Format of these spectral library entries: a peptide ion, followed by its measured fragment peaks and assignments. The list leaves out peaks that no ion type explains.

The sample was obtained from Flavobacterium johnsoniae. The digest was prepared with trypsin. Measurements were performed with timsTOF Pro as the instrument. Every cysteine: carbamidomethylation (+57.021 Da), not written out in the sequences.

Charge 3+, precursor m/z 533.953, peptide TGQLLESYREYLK
<pre>
m_z=423.26 | y=38 | ann=y(3)+
m_z=544.27 | y=27 | ann=y(8)++
m_z=600.81 | y=55 | ann=y(9)++
m_z=657.35 | y=18 | ann=y(10)++
m_z=712.87 | y=26 | ann=y(11)-NH3++
m_z=721.40 | y=24 | ann=y(11)++
m_z=940.50 | y=10 | ann=y(7)-H2O+
m_z=958.52 | y=18 | ann=y(7)+
m_z=1322.62 | y=9 | ann=b(11)-H2O+
m_z=1498.79 | y=100 | ann=y(12)+
</pre>
Assignment confidence: near certain, 99%

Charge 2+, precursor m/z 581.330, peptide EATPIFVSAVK
<pre>
m_z=302.13 | y=4 | ann=b(3)+
m_z=404.25 | y=11 | ann=y(4)+
m_z=472.78 | y=3 | ann=y(9)-NH3++
m_z=481.29 | y=4 | ann=y(9)++
m_z=494.26 | y=3 | ann=b(5)-H2O+
m_z=503.32 | y=9 | ann=y(5)+
m_z=508.30 | y=4 | ann=y(10)-NH3++
m_z=544.31 | y=4 | ann=int. PIFVS
m_z=615.35 | y=3 | ann=int. PIFVSA
m_z=641.33 | y=3 | ann=b(6)-H2O+
m_z=650.39 | y=37 | ann=y(6)+
m_z=763.47 | y=24 | ann=y(7)+
m_z=860.52 | y=100 | ann=y(8)+
m_z=997.54 | y=2 | ann=b(10)-H2O+
m_z=1015.55 | y=2 | ann=b(10)+
</pre>
Assignment confidence: near certain, 99%